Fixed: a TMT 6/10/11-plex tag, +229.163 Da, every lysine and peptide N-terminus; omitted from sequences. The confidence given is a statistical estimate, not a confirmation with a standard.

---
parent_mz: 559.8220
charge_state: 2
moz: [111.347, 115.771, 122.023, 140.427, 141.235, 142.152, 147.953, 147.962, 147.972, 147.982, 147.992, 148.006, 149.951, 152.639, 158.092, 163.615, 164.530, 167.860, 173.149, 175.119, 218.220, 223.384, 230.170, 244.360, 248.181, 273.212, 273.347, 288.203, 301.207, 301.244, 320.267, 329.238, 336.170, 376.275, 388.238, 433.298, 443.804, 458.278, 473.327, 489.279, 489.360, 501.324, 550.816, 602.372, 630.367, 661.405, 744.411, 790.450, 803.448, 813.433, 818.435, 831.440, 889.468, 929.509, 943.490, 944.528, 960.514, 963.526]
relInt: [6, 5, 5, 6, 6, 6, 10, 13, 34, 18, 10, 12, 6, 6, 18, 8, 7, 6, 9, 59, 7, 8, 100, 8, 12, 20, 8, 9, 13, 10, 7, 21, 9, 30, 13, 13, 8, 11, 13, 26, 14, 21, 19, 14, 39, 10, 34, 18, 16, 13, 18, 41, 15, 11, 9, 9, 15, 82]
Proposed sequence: ASLENSLR
Assignment confidence: confident, 99%
PTMs: only the fixed ones; Molecular formula: C44[13C]4H84N13[15N]O16; Calculated mass: 1117.6294 Da; Intensity explained: 50%; Bond coverage: 7 of 7; Measured neutral mass: 1117.629 Da; Order taken from the database: none
Peak identities:
y1-NH3+ 158.09
y1+ 175.12
intact tag 230.17
a1+ 273.21
y2+ 288.20
b1+ 301.21
b2+ 388.24
a3+ 473.33
y4+ 489.28
b3+ 501.32
parent-H2O++ 550.82
a4+ 602.37
b4+ 630.37
b5+ 744.41
a6+ 803.45
b6-H2O+ 813.43
y7+ 818.44
b6+ 831.44
b7+ 944.53

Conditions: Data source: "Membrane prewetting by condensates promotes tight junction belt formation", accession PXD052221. The sample material stems from Canis lupus familiaris. Digestion was done with trypsin. Mass spectrometer used: Orbitrap Fusion Lumos.